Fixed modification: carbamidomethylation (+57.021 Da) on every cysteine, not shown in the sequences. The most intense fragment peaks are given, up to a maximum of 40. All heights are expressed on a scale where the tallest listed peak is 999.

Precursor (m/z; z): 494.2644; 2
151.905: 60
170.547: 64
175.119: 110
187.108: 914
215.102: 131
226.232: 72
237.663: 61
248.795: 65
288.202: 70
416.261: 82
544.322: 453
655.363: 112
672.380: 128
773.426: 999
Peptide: DVTQQQLR
Conf.: 99%
Modified residues: none | Molecular formula: C40H70N14O15 | Precursor error: -0.3 ppm | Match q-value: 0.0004
What each peak is: 175.119 = y1, 187.108 = a2, 215.102 = b2, 288.202 = y2, 416.261 = y3, 544.322 = y4, 655.363 = y5-NH3, 672.380 = y5, 773.426 = y6

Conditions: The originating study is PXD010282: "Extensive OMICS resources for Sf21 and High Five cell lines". The study's record names Spodoptera frugiperda and Trichoplusia ni. The sample: strain: High Five; material: cells; extract: tryptic peptides, high pH reversed-phase prefractionated; method: MaxQuant Andromeda peak list, HCD FTMS. Protease for the digest: trypsin. Fragment peaks have been charge-reduced to 1+ wherever their charge could be determined.